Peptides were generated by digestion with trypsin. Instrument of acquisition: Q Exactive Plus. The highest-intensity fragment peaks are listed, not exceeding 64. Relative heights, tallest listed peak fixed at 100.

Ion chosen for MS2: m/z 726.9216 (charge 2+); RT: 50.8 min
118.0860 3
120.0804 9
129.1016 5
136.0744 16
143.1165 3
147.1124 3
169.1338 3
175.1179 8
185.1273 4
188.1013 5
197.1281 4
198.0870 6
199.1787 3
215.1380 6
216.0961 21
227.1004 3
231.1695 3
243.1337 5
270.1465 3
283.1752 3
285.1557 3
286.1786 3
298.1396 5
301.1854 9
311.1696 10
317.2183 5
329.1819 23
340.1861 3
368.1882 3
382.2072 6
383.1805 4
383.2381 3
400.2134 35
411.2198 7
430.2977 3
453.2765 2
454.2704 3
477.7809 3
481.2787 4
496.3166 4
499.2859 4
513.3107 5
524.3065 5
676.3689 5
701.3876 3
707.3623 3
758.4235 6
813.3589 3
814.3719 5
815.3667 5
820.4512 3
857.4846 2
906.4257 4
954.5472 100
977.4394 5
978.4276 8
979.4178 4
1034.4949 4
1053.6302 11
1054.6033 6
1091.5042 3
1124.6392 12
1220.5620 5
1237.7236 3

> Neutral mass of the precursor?
With 1.00728 as the proton mass, (m/z − 1.00728) × 2 = 1451.829 Da.

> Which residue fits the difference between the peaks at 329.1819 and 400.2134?
Gap of 71.0315 observed, consistent with residue mass 71.0371 for alanine (A).

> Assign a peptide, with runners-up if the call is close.
- NTLAVPVGGWAVIR: 0.99

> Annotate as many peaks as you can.
m/z 175.1179: y1
m/z 758.4235: y7
m/z 857.4846: y8
m/z 954.5472: y9
m/z 477.7809: y9++
m/z 1053.6302: y10
m/z 1124.6392: y11
m/z 1237.7236: y12
m/z 216.0961: b2
m/z 329.1819: b3
m/z 400.2134: b4
m/z 499.2859: b5
m/z 198.0870: b2-H2O
m/z 311.1696: b3-H2O
m/z 382.2072: b4-H2O
m/z 481.2787: b5-H2O
m/z 188.1013: a2
m/z 301.1854: a3
m/z 169.1338: int VP-CO
m/z 185.1273: int LA
m/z 197.1281: int VP
m/z 215.1380: int TL